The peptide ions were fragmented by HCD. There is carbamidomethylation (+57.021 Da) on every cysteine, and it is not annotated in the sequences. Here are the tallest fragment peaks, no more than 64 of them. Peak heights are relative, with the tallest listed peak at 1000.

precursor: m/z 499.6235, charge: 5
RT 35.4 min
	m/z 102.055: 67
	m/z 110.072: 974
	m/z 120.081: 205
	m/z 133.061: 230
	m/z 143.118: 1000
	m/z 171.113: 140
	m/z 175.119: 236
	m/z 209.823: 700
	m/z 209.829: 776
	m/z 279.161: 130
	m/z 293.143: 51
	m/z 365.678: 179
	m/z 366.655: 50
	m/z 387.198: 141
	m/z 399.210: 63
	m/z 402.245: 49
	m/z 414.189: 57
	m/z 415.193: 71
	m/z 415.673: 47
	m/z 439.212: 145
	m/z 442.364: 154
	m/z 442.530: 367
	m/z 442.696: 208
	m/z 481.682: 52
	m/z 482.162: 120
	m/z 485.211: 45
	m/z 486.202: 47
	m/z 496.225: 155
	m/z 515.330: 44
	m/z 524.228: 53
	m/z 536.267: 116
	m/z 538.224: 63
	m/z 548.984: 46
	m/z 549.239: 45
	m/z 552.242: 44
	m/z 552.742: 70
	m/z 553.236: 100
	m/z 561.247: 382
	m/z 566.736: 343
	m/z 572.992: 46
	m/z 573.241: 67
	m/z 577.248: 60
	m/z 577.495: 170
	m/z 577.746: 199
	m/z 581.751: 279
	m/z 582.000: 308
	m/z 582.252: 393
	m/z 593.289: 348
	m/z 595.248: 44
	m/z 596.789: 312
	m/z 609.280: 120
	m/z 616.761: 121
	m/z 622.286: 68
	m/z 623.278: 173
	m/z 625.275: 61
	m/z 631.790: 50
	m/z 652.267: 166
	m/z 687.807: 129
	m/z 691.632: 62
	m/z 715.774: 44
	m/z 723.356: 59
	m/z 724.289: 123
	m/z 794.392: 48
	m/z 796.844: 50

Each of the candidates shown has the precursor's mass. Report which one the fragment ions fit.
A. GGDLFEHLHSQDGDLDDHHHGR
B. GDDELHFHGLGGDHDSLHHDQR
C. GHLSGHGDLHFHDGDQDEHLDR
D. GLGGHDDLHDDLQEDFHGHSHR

Candidate D, GLGGHDDLHDDLQEDFHGHSHR. Count the b and y ions that match: 1 for A, 3 for B, 2 for C and 16 for D.

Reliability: 99%
Labelled peaks: 102.055 imm. E, 110.072 imm. H, 120.081 imm. F, 143.118 a2, 171.113 b2, 175.119 y1, 293.143 y7 3+, 365.678 y6 2+, 399.210 y3, 439.212 y7 2+, 536.267 y4, 552.242 y9-H2O 2+, 561.247 y9 2+, 566.736 b11 2+, 577.248 y14 3+, 593.289 y5, 616.761 y10-NH3 2+, 623.278 b12 2+, 625.275 y10 2+, 652.267 b7, 691.632 y17 3+, 796.844 y13 2+